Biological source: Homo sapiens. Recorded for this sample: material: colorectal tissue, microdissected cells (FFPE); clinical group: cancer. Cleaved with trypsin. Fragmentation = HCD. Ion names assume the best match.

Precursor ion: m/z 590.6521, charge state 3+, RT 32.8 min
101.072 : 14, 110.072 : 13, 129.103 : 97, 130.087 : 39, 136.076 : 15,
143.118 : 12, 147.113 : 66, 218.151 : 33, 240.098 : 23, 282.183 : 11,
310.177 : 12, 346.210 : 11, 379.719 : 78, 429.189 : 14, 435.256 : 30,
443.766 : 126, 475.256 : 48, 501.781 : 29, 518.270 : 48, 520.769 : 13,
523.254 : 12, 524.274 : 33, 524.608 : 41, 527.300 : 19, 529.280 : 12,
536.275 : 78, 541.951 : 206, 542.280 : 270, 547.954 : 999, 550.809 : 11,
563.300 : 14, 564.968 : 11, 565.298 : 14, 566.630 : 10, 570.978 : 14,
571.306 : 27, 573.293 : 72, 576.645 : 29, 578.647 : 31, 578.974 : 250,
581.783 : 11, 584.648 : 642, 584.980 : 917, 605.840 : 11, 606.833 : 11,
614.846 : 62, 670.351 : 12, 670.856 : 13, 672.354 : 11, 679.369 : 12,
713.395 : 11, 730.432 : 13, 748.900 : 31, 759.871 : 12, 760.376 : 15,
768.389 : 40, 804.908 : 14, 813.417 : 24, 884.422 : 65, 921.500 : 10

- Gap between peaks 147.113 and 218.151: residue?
  It works out to 71.038, which fits alanine (A) (residue mass 71.037).

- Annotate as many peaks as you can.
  {"y_1 +K": 147.113, "y_2 +A": 218.151, "y_6": 730.432, "y_7^2+ +R": 443.766, "y_9^2+ +VD": 550.809, "y_10^2+ +Q": 614.846, "y_11^2+ +E": 679.369, "b_7": 884.422, "b_8^2+ +R": 520.769, "y_1-H2O": 129.103, "y_1-NH3": 130.087, "y_6-NH3": 713.395, "y_7-NH3^2+": 435.256, "y_10-H2O^2+": 605.840, "y_11-H2O^2+": 670.351, "y_11-NH3^2+": 670.856, "y_12-NH3^2+": 748.900, "b_2-NH3": 240.098, "b_12-NH3^2+": 768.389, "a_1": 101.072, "parent-H2O^3+": 584.648, "parent-NH3^3+": 584.980}

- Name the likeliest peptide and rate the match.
  - QQREQVDRNIREAK | 99%